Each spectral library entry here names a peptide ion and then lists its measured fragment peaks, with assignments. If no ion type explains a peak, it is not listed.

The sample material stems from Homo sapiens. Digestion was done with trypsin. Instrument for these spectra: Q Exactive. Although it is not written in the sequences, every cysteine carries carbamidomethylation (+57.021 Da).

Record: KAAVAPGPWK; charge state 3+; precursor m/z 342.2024
147.112 [578] (y1)
159.091 [105] (imm(W))
183.112 [91] (b2-NH3)
271.173 [153] (b3)
333.190 [158] (y2)
370.244 [718] (b4)
413.286 [103] (a5)
430.243 [268] (y3)
441.281 [360] (b5)
487.260 [157] (y4)
584.317 [999] (y5)
Match probability: 99%